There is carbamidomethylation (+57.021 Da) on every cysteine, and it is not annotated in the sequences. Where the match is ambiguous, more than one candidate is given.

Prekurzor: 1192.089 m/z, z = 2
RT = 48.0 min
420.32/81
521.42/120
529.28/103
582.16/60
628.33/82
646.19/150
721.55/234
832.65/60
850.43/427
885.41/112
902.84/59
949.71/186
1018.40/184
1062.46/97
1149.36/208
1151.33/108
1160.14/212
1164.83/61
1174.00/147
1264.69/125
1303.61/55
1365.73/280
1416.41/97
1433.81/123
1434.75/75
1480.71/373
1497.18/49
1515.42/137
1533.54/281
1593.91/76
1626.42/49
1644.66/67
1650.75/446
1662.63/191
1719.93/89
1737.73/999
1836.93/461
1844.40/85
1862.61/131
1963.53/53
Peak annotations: 420.32 is y_4, 521.42 is y_5 +T, 721.55 is y_7 +SL, 850.43 is y_8 +E, 949.71 is y_9 +V, 1062.46 is y_10 +L, 1149.36 is y_11 +S, 1264.69 is y_12 +D, 1365.73 is y_13 +T, 1480.71 is y_14 +D, 1593.91 is y_15 +L, 1650.75 is y_16 +G, 1737.73 is y_17 +S, 1836.93 is y_18 +V, 646.19 is b_7, 1018.40 is b_11, 1533.54 is b_16, 1662.63 is b_17 +E, 1862.61 is b_19 +SL, 529.28 is b_6-H2O, 628.33 is b_7-H2O, 885.41 is b_10-H2O, 1303.61 is b_14-H2O, 1416.41 is b_15-H2O, 1644.66 is b_17-H2O
Top candidate: TGM[+15.9949]AGLVSGLDTDSLVESLTSASR
Probability: 0.99
Modified residues: oxidation on M3
Formula: C97H167N27O40S
Monoisotopic mass: 2382.1584 Da
Intensity explained: 80%
Cleavages seen: 14 of 23

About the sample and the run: Species listed for the study: Acetobacterium wieringae and Anaerotignum neopropionicum DSM 3847. Conditions of this sample: strain: Acetobacterium wieringae strain JM + Anaerotignum neopropionicum DSM 3847; material: cell pellet; treatment: carbon monoxide with 20 mM acetate; medium: basal medium with 1 mM formate, 0.1 g/L yeast extract, 20 mM acetate, CO/N2/CO2 (50:30:20) headspace; time: day 15; extract: SDS lysate, in-gel trypsin digest; fraction: gel slice 3. Proteolysis was carried out with trypsin. How were the spectra acquired? On LTQ Orbitrap, using CID. Fragments were measured at unit resolution, so match them within 0.5 m/z.